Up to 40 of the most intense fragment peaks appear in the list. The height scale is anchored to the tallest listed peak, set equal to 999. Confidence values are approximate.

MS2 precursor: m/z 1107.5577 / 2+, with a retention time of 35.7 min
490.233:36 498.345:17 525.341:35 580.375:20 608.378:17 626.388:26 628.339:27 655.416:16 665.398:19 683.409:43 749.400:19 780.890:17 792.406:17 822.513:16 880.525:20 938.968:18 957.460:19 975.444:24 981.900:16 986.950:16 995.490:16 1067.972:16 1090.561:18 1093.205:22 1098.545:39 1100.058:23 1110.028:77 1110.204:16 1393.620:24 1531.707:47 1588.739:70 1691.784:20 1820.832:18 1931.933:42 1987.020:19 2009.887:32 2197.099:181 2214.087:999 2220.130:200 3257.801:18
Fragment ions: 490.233: y4, 1588.739: y14, 525.341: b5, 626.388: b6 +T, 822.513: b8 +PV, 608.378: b6-H2O, 1098.545: precursor-H2O++
Best hit: ILLQGTPVAQM[Carbamidomethyl]TEDAVDAER - 20%; else ILLQGTPVAQMTE[Carbamidomethyl]DAVDAER - 5%; else ILLQGTPVAQMTED[Carbamidomethyl]AVDAER - 5%

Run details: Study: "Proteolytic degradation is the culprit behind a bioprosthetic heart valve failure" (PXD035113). Species: Homo sapiens. The digestion used trypsin. Measurements were performed with maXis as the instrument.